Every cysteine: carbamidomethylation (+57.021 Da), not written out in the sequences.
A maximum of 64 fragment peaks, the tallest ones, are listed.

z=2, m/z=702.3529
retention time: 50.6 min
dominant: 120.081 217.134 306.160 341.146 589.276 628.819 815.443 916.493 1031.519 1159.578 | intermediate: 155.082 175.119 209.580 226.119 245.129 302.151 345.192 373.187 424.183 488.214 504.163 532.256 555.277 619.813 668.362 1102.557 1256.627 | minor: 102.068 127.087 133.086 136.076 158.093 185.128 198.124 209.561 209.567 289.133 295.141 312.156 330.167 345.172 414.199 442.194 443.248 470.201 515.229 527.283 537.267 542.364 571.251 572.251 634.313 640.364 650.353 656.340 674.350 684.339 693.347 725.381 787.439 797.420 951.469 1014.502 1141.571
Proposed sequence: FPGADTLLGPEMR
Confidence: very high
PTMs: none; Formula: C62H98N16O19S; Monoisotopic mass: 1402.6915 Da; Precursor error: -0.2 ppm; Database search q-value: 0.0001; Protein match: Carbamoyl phosphate synthase large chain (carB, Q55756); Residues: 908-920; Observed mass: 1402.691 Da
Annotated peaks: y5 = 589.276 | y12(2+) = 628.819 | y11 = 1159.578 | internal PGAD = 341.146 | y9 = 1031.519 | y8 = 916.493 | a2 = 217.134 | imm F = 120.081 | y2 = 306.160 | internal PGA = 226.119 | b2 = 245.129 | y10 = 1102.557 | y4 = 532.256 | internal PG = 155.082 | b3 = 302.151 | b5 = 488.214 | y12-H2O(2+) = 619.813 | a4 = 345.192 | b4 = 373.187 | y1 = 175.119 | internal PGADTL = 555.277 | y12 = 1256.627 | precursor-H2O(2+) = 693.347 | y5-NH3 = 572.251 | internal PGADT = 442.194 | y11-H2O = 1141.571 | b6-H2O = 571.251 | b7-H2O = 684.339 | internal DTL = 330.167 | b5-H2O = 470.201 | y2-NH3 = 289.133 | y9-NH3 = 1014.502 | internal PG-CO = 127.087 | internal DTLL = 443.248 | internal DTL-H2O = 312.156 | b8-H2O = 797.420 | y1-NH3 = 158.093 | y4-NH3 = 515.229

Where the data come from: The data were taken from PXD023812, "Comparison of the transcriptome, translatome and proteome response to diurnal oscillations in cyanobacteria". Sampled organism(s): Synechocystis sp. PCC 6803 substr. GT-I. Conditions of this sample: strain: PCC 6803 substrain GT-I; material: cells; medium: BG-11; setting: turbidostat photobioreactor, artificial day-night light regime, 7% CO2. Digestion of the proteins employed trypsin. Note that the data were acquired on Q Exactive HF with HCD fragmentation.